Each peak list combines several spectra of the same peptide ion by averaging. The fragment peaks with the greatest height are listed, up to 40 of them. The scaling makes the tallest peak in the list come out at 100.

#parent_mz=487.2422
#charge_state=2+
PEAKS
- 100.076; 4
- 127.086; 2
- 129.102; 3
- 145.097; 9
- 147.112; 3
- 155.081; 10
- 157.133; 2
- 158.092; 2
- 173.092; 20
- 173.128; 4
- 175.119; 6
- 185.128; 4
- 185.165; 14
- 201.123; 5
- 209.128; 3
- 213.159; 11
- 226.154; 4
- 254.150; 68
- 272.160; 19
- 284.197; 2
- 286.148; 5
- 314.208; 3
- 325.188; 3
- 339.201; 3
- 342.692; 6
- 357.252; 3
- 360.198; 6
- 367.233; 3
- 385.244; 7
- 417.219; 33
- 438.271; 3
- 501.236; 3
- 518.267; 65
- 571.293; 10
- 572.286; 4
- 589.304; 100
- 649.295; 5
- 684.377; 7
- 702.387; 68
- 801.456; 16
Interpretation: NPLMQNEK - 90%
Mods: none | Formula: C40H68N12O14S | Calculated monoisotopic mass: 972.4699 Da | Matched intensity: 15% | Backbone bonds with an ion: 3 of 7 | Taxon: Escherichia coli
Peak annotations:
* 129.102 = y1-H2O+
* 147.112 = y1+
* 325.188 = b3+
* 501.236 = y4-NH3+
* 518.267 = y4+
* 649.295 = y5+

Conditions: Organism(s): Escherichia coli. Fragmentation was done with HCD.